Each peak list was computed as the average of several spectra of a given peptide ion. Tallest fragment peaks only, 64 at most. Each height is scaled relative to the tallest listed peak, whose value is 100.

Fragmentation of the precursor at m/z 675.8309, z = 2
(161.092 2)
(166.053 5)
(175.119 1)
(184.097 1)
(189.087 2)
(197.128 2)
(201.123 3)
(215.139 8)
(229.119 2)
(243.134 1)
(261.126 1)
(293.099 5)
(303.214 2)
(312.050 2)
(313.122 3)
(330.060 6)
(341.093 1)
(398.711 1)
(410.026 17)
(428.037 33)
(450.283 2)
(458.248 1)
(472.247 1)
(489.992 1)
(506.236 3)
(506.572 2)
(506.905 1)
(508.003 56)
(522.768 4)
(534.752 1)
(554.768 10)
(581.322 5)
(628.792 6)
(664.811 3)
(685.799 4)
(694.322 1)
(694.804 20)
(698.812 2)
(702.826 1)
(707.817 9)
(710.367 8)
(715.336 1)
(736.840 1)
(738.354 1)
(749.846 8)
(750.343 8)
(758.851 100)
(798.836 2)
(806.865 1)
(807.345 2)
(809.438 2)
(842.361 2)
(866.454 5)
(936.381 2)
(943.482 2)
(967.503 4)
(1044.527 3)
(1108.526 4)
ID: EIPM[Oxidation]RPGQLFM[Oxidation] - 90%
Theoretical neutral mass: 1349.6472 Da
Share of listed intensity explained: 11%
Backbone bonds with an ion: 4 of 10
Order not fixed by the main ion series: E1-I2, M4-L9
Ion assignments: y1+ = 166.053 | y2+ = 313.122 | y8++ = 506.236 | y9+ = 1108.526 | y9++ = 554.768 | b2+ = 243.134 | y9-CH4SO+ = 1044.527 | y9-CH4SO++ = 522.768 | a2+ = 215.139

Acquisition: This sample is of Escherichia coli origin. Fragmentation technique: HCD.